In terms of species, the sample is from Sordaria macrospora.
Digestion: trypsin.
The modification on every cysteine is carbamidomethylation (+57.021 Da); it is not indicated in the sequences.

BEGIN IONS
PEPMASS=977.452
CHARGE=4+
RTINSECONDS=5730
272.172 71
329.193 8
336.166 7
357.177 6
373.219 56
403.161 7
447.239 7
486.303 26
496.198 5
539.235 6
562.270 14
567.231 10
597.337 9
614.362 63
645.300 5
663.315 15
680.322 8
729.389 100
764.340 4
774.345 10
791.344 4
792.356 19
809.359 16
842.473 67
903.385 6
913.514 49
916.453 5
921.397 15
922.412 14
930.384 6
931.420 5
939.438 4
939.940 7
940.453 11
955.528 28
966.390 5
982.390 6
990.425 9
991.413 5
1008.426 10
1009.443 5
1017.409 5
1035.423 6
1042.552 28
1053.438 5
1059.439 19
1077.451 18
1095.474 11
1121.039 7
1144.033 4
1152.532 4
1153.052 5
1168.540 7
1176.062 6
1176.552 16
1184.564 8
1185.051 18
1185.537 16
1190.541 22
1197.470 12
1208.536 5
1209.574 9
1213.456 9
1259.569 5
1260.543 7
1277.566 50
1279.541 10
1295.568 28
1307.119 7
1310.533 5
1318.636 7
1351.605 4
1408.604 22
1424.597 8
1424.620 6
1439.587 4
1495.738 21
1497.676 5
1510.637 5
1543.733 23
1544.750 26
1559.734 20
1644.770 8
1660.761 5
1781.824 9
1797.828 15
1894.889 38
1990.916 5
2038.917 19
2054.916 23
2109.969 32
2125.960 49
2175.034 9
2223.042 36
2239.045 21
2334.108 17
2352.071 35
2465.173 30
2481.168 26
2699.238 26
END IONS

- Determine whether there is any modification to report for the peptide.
  Yes, namely oxidation on M25.

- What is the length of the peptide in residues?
  Residues: 34.

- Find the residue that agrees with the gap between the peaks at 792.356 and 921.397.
  The residue matching the gap of 129.041 is glutamate (E), residue mass 129.043.

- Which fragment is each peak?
  272.17 (y2 +PR) | 373.22 (y3 +T) | 486.30 (y4 +I) | 614.36 (y5 +Q) | 729.39 (y6 +D) | 842.47 (y7 +L) | 913.51 (y8 +A) | 1042.55 (y9 +E) | 1559.73 (y14) | 1660.76 (y15 +T) | 1797.83 (y16 +H) | 1894.89 (y17 +P) | 2054.92 (y18 +C) | 2125.96 (y19 +A) | 2239.05 (y20 +L) | 1184.56 (y21^2 +E) | 2481.17 (y22 +I) | 2699.24 (y24 +SM) | 447.24 (b3 +FIW) | 562.27 (b4 +D) | 663.32 (b5 +T) | 792.36 (b6 +E) | 921.40 (b7 +E) | 1008.43 (b8 +S) | 1095.47 (b9 +S) | 1208.54 (b10 +L) | 1295.57 (b11 +S) | 1781.82 (b15) | 2109.97 (b18 +ACP) | 597.34 (y5-17) | 1495.74 (y14-64) | 939.44 (y17-17^2) | 1990.92 (y18-64) | 2175.03 (y20-64) | 645.30 (b5-18) | 774.35 (b6-18) | 903.39 (b7-18) | 990.43 (b8-18) | 1077.45 (b9-18) | 1190.54 (b10-18) | 1277.57 (b11-18) | 1408.60 (b12-18) | 336.17 (PHT internal) | 357.18 (LDQ internal) | 403.16 (WDT internal) | 496.20 (CPHT internal) | 939.94 (y17-17^2+i)

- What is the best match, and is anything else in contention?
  {"FIWDTEESSLSMIELACPHTPESGM[Oxidation]EALDQITPR": 0.95}

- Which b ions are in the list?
  b3, b4, b5, b6, b7, b8, b9, b10, b11, b15 and b18.